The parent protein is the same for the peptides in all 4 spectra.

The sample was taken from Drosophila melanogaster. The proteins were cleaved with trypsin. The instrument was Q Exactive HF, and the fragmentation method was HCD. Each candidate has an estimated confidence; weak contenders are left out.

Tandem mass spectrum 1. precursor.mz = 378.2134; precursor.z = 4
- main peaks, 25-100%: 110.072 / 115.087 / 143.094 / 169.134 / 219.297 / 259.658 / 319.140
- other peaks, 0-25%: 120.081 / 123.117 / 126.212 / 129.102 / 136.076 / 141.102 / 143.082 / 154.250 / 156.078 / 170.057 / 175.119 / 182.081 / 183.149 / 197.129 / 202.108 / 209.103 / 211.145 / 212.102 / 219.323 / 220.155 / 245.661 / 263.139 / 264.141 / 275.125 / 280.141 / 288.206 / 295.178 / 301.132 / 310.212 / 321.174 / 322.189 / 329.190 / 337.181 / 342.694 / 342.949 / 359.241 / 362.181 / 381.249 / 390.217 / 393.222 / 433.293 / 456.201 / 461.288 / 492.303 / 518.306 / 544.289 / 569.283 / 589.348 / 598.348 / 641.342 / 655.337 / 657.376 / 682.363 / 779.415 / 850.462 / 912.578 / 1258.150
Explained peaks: imm. H at 110.072, a2+ at 115.087, y2+ at 319.140, y6+ at 779.415, imm. Y at 136.076, b2+ at 143.082, y3+ at 456.201, int(PVLAHA) at 589.348, int(PVL) at 310.212, int(APVL) at 381.249, int(PLLHH) at 598.348, y4+ at 569.283, int(LAHA) at 393.222, int(LAH) at 322.189, int(PLLH) at 461.288, y6++ at 390.217, int(PVLAH) at 518.306, y1+ at 182.081, y5+ at 682.363, int(AHA) at 280.141, y7+ at 850.462, y12++++ at 342.694, y2-H2O+ at 301.132
Potential peptides: {"AAPVLAHAPLLHHY": "secure"}

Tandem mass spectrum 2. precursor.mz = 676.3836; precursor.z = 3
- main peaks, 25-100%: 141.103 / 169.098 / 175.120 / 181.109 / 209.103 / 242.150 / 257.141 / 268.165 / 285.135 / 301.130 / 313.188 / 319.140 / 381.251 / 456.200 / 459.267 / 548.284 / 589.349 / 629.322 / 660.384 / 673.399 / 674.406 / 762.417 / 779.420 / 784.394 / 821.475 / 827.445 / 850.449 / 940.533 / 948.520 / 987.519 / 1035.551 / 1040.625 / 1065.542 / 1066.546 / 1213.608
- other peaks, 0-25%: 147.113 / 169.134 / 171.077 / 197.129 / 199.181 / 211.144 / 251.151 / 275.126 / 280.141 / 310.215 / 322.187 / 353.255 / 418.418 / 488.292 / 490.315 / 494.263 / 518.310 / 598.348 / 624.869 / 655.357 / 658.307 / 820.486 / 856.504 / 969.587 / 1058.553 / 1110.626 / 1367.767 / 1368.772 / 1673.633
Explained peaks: y2+ at 319.140, y6+ at 779.420, b11+ at 1040.625, b6+ at 589.349, b7+ at 660.384, b3+ at 268.165, y7+ at 850.449, b2+ at 169.098, a2+ at 141.103, y2-H2O+ at 301.130, y3+ at 456.200, b4+ at 381.251, b14++ at 673.399, y8+ at 987.519, b9+ at 856.504, b10+ at 969.587, int(PVL) at 310.215, b5+ at 518.310, a4+ at 353.255, b13++ at 624.869, int(LHA) at 322.187, int(HAA) at 280.141, y12+ iso1 at 1368.772, y12+ at 1367.767, int(PLLHH) at 598.348, a5+ at 490.315, y9+ at 1058.553, y8++ at 494.263
Potential peptides: {"APVLHAAPVLAHAPLLHHY": "secure"}

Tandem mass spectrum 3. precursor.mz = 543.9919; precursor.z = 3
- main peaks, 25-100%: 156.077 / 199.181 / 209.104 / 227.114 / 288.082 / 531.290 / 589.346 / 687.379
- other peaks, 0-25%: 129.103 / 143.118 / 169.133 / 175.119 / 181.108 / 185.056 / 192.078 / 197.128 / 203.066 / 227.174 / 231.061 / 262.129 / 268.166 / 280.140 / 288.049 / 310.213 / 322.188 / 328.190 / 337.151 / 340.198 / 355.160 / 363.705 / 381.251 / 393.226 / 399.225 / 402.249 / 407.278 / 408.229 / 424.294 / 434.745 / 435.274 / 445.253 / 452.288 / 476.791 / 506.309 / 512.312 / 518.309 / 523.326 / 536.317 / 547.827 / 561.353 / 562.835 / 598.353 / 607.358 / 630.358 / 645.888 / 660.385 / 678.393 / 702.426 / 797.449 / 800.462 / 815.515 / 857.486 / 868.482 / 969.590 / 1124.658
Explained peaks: y1+ at 156.077, y2-H2O+ at 209.104, a2+ at 199.181, y2+ at 227.114, int(PVLHAA) at 589.346, int(AHA) at 280.140, y5+ at 536.317, b5+ at 506.309, b8+ at 815.515, b2+ at 227.174, b7+ at 702.426, b10++ at 512.312, y7+ at 678.393, y3+ at 340.198, y6+ at 607.358, int(APVL) at 381.251, int(PVLHA) at 518.309, y11+ at 1124.658, b9++ at 476.791, int(PVL) at 310.213, b4+ at 435.274, y11++ at 562.835, int(APV) at 268.166, y8++ at 408.229, y3-H2O+ at 322.188, b11++ at 547.827, y12++ at 598.353, int(IAHA) at 393.226, a4+ at 407.278, b13++ at 645.888
Potential peptides: {"IIAHAPVLHAAPVLAH": "secure"}

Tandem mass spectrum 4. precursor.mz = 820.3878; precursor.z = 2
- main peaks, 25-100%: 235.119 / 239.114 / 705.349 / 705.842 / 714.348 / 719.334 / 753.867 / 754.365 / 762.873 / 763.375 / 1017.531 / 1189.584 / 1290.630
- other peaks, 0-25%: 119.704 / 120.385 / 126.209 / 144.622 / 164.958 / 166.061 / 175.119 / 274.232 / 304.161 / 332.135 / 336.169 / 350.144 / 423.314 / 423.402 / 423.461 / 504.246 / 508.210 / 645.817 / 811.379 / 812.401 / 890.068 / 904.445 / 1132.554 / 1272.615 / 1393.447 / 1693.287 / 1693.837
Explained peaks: y13++ iso1 at 763.375, y13++ at 762.873, int(PH) at 235.119, y12++ at 714.348, y11+ at 1290.630, y10+ at 1189.584, y12-H2O++ at 705.349, y8+ at 1017.531, y13-NH3++ at 754.365, y13-H2O++ at 753.867, y12-NH3++ at 705.842, y6+ at 719.334, int(HT) at 239.114, y2+ at 304.161, y7+ at 904.445, b3-H2O+ at 332.135, y11-H2O+ at 1272.615, y1+ at 175.119, b5+ at 508.210, b3+ at 350.144, y11++ at 645.817, y9+ at 1132.554, parent-H2O++ at 811.379, y4+ at 504.246
Potential peptides: {"DPHTGDIK[Carbamidomethyl]SQAEER": "probable"}

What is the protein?
GEO11286p1 (CG7072, Q5U126).

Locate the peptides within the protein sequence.
DPHTGDIKSQAEER (60-73), IIAHAPVLHAAPVLAH (116-131), APVLHAAPVLAHAPLLHHY (120-138), AAPVLAHAPLLHHY (125-138).

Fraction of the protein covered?
37 of its 138 residues (27%).